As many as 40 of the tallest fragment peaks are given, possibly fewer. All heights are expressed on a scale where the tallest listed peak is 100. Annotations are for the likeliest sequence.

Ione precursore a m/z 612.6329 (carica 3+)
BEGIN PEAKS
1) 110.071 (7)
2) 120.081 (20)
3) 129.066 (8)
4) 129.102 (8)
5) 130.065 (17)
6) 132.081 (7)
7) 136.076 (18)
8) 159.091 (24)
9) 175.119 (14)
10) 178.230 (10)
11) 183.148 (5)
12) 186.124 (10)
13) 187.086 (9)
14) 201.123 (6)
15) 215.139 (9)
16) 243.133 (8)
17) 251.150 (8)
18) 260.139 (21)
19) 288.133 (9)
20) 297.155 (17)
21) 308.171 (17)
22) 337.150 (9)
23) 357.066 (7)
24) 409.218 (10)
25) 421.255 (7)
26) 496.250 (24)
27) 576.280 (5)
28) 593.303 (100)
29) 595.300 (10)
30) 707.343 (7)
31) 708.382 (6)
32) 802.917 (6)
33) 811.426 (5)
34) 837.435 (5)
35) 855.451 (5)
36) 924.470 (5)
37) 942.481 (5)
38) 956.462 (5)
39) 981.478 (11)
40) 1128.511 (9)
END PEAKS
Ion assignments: y1 +R = 175.119, y3 +YA = 409.218, y4 +S = 496.250, y5 +P = 593.303, y5 2+ = 297.155, y9 = 1128.511, b2 +TW = 288.133, b5 +GLH = 595.300, b6 +L = 708.382, b7 +F = 855.451, b8 +S = 942.481, y5-NH3 = 576.280, b7-H2O = 837.435, b8-H2O = 924.470, a2 = 260.139, internal LH = 251.150, internal GLH = 308.171, internal GLHL = 421.255, immonium H = 110.071, immonium F = 120.081, immonium Y = 136.076, immonium W = 159.091
Matches:
1. TWGLHLFSWN[+0.9840]PSYAR [0.80]
Precursor neutral mass: 1834.877 Da

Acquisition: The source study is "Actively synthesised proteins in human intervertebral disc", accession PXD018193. The sample originates from Homo sapiens. Conditions of this sample: material: annulus fibrosus; treatment: ex vivo explant culture with heavy arginine and lysine in hypoxia (1% oxygen); time: 7 days; medium: arginine- and lysine-free alpha-MEM with 10% dialysed FBS, Arg6 and Lys4. Peptides were generated by digestion with trypsin. MS instrument: Orbitrap Fusion Lumos | fragmentation: HCD.